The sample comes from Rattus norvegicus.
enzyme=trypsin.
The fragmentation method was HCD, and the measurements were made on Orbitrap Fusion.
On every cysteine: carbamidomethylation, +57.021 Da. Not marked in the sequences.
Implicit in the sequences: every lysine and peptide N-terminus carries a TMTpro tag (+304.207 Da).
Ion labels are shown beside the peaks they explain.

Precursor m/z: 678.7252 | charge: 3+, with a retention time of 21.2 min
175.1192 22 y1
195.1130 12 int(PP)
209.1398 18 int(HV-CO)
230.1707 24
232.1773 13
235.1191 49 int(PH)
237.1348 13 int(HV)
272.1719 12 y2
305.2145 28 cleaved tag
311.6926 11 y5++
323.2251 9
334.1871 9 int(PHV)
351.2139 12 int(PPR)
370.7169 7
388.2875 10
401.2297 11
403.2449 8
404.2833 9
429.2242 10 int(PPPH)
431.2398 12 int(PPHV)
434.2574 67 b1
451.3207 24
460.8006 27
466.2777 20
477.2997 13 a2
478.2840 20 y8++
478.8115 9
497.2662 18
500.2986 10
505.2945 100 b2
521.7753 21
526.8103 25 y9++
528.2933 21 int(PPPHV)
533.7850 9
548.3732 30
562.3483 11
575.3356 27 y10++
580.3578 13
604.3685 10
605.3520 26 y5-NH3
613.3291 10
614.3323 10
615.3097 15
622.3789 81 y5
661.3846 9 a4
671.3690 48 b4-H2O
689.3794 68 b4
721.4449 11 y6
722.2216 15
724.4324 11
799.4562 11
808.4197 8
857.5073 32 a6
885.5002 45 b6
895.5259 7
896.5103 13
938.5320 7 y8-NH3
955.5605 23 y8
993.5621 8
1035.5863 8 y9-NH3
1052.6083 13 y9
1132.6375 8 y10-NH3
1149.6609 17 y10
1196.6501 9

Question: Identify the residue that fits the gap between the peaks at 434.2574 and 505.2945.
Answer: Measured gap 71.0371 versus residue mass 71.0371: a match to alanine (A).

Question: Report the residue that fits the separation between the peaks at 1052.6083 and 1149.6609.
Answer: Delta = 97.0526; match: proline (P) (residue mass 97.0528).

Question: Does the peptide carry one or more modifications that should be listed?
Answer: No, none.

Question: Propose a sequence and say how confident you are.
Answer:
1) EAPSPVPPPHVPPRPR (confidence 99%)